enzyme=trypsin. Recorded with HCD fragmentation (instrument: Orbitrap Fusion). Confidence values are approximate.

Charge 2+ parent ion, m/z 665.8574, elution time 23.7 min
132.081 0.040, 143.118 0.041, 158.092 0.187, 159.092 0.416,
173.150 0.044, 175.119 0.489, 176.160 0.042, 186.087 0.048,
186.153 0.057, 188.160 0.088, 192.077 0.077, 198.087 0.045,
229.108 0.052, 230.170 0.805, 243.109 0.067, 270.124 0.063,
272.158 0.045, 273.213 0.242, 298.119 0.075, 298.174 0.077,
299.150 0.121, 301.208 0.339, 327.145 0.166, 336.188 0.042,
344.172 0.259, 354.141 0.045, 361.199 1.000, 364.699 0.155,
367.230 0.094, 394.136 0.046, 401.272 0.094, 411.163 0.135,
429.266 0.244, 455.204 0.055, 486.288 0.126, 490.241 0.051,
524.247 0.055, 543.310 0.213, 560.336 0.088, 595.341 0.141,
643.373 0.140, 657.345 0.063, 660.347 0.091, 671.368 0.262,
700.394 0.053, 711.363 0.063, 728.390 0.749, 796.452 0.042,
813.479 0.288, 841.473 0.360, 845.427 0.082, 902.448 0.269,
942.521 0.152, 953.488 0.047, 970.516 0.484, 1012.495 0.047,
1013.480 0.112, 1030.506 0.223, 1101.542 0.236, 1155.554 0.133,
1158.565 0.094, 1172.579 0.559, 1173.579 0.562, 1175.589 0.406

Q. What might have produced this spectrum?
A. (tmt)-AQGGQGLEWR
Chance of being right: 99%

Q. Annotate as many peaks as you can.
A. 158.092 y1-NH3 | 159.092 immonium W | 175.119 y1 | 186.087 int QG | 230.170 tag ion | 243.109 int QGG | 273.213 a1 | 301.208 b1 | 344.172 y2-NH3 | 361.199 y2 | 401.272 a2 | 429.266 b2 | 486.288 b3 | 490.241 y3 | 543.310 b4 | 643.373 a5 | 657.345 p-NH3++ | 660.347 y5 | 671.368 b5 | 700.394 a6 | 711.363 b6-NH3 | 728.390 b6 | 813.479 a7 | 841.473 b7 | 845.427 y7 | 902.448 y8 | 942.521 a8 | 953.488 b8-NH3 | 970.516 b8 | 1012.495 y9-H2O | 1013.480 y9-NH3 | 1030.506 y9

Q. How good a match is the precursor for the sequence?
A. A theoretical m/z of 665.8569 puts the error at +0.8 ppm.

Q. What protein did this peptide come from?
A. Cysteine sulfinic acid decarboxylase (Csad, Q64611), residues 371 to 380.